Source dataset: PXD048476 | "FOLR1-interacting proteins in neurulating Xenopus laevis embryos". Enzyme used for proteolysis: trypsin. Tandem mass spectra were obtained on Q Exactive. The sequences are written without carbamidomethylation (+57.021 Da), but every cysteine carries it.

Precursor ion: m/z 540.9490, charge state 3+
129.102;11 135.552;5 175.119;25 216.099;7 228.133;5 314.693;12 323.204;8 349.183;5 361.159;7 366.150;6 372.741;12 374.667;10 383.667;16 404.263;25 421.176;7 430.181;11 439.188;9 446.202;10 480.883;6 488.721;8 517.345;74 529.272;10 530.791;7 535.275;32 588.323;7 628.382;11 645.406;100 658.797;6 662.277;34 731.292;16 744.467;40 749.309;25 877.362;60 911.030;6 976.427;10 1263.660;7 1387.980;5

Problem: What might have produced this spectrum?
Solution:
1) SSRN[Deamidated]SESQVQLTKR, probability 98%

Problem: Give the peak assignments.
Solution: 175.119 -> y1 | 216.099 -> SQ internal | 228.133 -> QV internal | 314.693 -> y5-NH3++ | 323.204 -> y5++ | 366.150 -> b7-H2O++ | 372.741 -> y6++ | 404.263 -> y3 | 430.181 -> b8-H2O++ | 439.188 -> b8++ | 446.202 -> b4 | 488.721 -> b9++ | 517.345 -> y4 | 535.275 -> p-NH3+++ | 588.323 -> y10++ | 628.382 -> y5-NH3 | 645.406 -> y5 | 662.277 -> b6 | 731.292 -> b7-H2O | 744.467 -> y6 | 749.309 -> b7 | 877.362 -> b8 | 976.427 -> b9

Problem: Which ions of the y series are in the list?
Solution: y1, y3, y4, y5, y6 and y10.

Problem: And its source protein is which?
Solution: Vitellogenin-B2 (vtgb1.S, A0A8J0V274), residues 269 to 282 (other genes whose proteins hold it: 1).

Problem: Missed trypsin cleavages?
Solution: 2; cleavage was missed after R3 and K13.